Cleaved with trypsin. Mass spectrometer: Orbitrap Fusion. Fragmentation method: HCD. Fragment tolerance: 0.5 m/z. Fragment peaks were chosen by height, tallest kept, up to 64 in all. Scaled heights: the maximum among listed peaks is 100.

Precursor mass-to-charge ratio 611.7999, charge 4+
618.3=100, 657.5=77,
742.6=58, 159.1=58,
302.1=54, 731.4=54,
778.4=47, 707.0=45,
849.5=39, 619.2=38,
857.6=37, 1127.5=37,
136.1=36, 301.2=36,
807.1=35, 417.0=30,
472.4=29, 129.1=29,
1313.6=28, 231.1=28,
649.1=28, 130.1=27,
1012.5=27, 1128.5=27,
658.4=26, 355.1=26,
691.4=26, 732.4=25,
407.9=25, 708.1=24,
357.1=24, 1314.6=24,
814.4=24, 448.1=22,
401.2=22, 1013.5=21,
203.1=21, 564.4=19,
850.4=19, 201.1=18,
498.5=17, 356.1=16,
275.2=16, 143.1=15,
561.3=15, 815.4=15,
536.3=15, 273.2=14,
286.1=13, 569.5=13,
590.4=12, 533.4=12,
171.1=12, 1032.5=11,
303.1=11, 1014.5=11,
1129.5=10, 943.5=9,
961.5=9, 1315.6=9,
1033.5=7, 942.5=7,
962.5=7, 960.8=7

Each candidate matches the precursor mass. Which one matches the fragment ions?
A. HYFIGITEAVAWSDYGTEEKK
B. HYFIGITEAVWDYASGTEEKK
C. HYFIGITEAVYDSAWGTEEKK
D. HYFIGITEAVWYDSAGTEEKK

B: HYFIGITEAVWDYASGTEEKK. The number of matched b and y ions is 20 for A, 25 for B, 20 for C and 23 for D.

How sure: secure, 99%
Fragment ions:
* 275.2 = y2
* 533.4 = y4
* 691.4 = y6
* 778.4 = y7
* 849.5 = y8
* 1012.5 = y9
* 1127.5 = y10
* 564.4 = y10++
* 1313.6 = y11
* 657.5 = y11++
* 707.0 = y12++
* 742.6 = y13++
* 807.1 = y14++
* 857.6 = y15++
* 942.5 = y17++
* 301.2 = b2
* 448.1 = b3
* 561.3 = b4
* 618.3 = b5
* 731.4 = b6
* 417.0 = b7++
* 961.5 = b8
* 1032.5 = b9
* 129.1 = y1-H2O
* 814.4 = b7-H2O
* 943.5 = b8-H2O
* 273.2 = a2
* 590.4 = a5
* 136.1 = immonium Y
* 159.1 = immonium W
* 619.2 = b5 M+1
* 732.4 = b6 M+1
* 815.4 = b7-H2O M+1
* 850.4 = y8 M+1
* 1013.5 = y9 M+1
* 1033.5 = b9 M+1
* 1128.5 = y10 M+1
* 1314.6 = y11 M+1